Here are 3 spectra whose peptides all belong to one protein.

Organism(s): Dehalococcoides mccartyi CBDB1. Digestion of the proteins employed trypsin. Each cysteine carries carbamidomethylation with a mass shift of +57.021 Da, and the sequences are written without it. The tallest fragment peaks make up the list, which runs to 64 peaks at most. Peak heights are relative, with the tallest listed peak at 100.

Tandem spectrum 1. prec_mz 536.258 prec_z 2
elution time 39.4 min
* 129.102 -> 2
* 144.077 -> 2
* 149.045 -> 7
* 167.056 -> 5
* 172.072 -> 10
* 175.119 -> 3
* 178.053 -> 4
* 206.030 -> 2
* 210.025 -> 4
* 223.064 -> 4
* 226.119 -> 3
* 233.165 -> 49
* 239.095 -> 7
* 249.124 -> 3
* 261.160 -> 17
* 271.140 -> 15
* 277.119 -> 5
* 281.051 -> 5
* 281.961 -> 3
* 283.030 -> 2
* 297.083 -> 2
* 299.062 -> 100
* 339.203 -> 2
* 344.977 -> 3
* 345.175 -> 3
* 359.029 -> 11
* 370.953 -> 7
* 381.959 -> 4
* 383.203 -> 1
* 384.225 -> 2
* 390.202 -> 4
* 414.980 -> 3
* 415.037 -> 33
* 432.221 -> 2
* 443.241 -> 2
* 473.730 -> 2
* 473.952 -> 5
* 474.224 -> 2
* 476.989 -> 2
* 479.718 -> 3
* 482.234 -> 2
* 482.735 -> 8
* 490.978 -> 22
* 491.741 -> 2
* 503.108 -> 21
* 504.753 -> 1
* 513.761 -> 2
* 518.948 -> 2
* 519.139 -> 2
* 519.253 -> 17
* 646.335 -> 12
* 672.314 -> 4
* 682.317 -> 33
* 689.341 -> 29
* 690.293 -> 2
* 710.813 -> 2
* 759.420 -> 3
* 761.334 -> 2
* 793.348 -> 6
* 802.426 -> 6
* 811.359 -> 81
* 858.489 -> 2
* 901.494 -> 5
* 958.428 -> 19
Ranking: {"LFEYSQER": 0.99}
Assigned peaks:
- 175.119: y1
- 432.221: y3
- 519.253: y4
- 682.317: y5
- 811.359: y6
- 958.428: y7
- 479.718: y7 2+
- 261.160: b2
- 390.202: b3
- 793.348: y6-H2O
- 233.165: a2

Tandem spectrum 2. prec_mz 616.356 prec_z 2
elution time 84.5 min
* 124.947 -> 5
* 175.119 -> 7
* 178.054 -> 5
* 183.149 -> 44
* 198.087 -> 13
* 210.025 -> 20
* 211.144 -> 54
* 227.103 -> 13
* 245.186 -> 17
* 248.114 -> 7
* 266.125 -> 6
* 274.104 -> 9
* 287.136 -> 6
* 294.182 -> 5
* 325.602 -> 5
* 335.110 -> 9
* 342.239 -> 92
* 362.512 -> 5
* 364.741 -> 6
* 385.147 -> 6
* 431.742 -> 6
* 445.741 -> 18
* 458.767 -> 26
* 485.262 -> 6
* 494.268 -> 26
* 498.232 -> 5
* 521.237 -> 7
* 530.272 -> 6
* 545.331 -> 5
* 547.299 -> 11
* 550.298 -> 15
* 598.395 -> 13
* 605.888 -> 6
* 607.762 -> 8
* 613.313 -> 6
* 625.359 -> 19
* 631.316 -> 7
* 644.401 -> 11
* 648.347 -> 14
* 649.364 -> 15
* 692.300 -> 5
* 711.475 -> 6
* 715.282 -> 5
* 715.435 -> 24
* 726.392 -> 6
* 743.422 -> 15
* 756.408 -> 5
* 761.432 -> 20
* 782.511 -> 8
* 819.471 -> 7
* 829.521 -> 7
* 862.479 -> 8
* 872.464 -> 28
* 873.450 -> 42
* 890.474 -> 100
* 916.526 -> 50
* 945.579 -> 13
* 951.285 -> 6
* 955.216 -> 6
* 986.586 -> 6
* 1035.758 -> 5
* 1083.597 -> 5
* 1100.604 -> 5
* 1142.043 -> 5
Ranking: {"QHPALTLEPLI": 0.99}
Assigned peaks:
- 245.186: y2
- 342.239: y3
- 266.125: b2
- 547.299: b5
- 648.347: b6
- 761.432: b7
- 890.474: b8
- 445.741: b8 2+
- 494.268: b9 2+
- 1100.604: b10
- 248.114: b2-H2O
- 530.272: b5-NH3
- 631.316: b6-NH3
- 743.422: b7-H2O
- 872.464: b8-H2O
- 873.450: b8-NH3
- 485.262: b9-H2O 2+
- 862.479: a8
- 183.149: internal PL-CO
- 211.144: internal PL
- 227.103: internal EP
- 625.359: internal PALTLE

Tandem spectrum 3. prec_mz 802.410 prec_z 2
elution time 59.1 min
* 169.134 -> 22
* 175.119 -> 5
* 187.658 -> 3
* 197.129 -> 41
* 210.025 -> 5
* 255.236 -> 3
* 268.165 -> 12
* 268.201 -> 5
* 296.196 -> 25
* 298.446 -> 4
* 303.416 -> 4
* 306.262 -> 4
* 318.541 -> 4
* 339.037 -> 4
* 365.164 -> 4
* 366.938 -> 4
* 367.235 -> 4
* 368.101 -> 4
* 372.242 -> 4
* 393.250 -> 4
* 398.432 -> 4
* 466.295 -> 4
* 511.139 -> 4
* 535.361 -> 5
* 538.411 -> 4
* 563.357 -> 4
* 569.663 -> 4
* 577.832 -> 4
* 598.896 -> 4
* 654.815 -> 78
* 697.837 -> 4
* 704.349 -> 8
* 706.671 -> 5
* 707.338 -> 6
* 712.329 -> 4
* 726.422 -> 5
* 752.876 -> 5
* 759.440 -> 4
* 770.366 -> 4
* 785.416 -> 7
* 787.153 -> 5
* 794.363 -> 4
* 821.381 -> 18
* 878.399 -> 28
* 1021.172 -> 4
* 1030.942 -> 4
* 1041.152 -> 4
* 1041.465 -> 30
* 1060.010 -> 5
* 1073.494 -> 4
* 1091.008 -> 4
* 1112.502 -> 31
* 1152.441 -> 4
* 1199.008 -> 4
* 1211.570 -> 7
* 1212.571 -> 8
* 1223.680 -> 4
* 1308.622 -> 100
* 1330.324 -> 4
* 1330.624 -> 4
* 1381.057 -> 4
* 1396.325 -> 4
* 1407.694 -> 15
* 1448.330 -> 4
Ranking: {"VPVPVAYGPAYEGER": 0.99}
Assigned peaks:
- 175.119: y1
- 821.381: y7
- 878.399: y8
- 1041.465: y9
- 1112.502: y10
- 1211.570: y11
- 1308.622: y12
- 654.815: y12 2+
- 1407.694: y13
- 704.349: y13 2+
- 752.876: y14 2+
- 197.129: b2
- 296.196: b3
- 393.250: b4
- 563.357: b6
- 726.422: b7
- 169.134: a2
- 268.201: a3
- 535.361: a6
- 268.165: internal PVA
- 367.235: internal VPVA
- 1212.571: y11 13C

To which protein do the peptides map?
CO-methylating acetyl-CoA synthase (codH, A0A916KM69).

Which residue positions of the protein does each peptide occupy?
LFEYSQER (242-249), VPVPVAYGPAYEGER (323-337), QHPALTLEPLI (723-733).

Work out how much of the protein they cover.
34 of the 733 residues, or 5%.